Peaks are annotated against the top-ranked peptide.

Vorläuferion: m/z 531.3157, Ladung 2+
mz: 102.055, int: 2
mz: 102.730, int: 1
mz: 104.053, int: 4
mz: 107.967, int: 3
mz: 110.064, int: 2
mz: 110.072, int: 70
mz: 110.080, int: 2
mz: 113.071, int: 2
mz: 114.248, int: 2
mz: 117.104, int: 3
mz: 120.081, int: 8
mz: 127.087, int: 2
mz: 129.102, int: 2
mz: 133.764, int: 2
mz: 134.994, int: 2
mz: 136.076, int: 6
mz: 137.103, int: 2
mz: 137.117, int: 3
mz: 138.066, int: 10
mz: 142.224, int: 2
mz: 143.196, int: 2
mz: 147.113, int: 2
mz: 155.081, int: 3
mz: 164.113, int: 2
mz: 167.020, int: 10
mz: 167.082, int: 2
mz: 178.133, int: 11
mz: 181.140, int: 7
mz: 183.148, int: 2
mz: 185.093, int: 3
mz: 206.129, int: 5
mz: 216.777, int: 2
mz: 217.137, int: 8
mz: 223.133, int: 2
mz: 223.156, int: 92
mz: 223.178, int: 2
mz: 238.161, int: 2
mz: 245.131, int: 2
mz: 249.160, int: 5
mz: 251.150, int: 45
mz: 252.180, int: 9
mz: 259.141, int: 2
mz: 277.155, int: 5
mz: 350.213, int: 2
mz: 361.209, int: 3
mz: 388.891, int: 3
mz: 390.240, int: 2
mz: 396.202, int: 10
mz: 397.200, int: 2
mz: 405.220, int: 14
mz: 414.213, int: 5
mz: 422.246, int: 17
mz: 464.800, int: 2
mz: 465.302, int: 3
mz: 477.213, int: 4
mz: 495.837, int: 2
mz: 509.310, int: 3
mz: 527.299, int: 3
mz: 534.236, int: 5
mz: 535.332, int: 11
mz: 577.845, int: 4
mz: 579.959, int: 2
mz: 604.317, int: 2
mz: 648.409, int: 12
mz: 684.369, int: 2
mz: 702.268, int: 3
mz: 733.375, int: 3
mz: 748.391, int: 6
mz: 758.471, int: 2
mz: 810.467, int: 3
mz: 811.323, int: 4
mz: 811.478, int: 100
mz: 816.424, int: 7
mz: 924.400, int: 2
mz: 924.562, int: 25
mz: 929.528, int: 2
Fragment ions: 181.140 (y1) | 238.161 (y2) | 422.246 (y4) | 535.332 (y5) | 648.409 (y6) | 811.478 (y7) | 924.562 (y8) | 251.150 (b2) | 414.213 (b3) | 527.299 (b4) | 164.113 (y1-NH3) | 405.220 (y4-NH3) | 396.202 (b3-H2O) | 223.156 (a2) | 167.082 (int PS-H2O) | 185.093 (int PS) | 249.160 (int IY-CO) | 277.155 (int IY) | 390.240 (int IYL) | 110.072 (immonium H) | 136.076 (immonium Y)
Match: HIYLLPSGR[+6.0201] 0.99
Modifications: a heavy SILAC label on R9
Molecular formula: C43[13C]6H78N14O12
Matched intensity: 71%
Bonds covered: 7 of 8
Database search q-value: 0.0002

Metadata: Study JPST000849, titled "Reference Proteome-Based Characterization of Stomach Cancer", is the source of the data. In terms of species, the sample is from Homo sapiens. Gastric cancer cell lysates mixed with a heavy SILAC-labelled reference proteome, digested, peptides fractionated, and fractions analysed by LC-MS/MS on a Q Exactive. Sample conditions: strain: SNU-1; material: cells; health: stomach cancer; fraction: fraction 7. The sample was digested using trypsin. MS/MS on Q Exactive, fragmentation by HCD.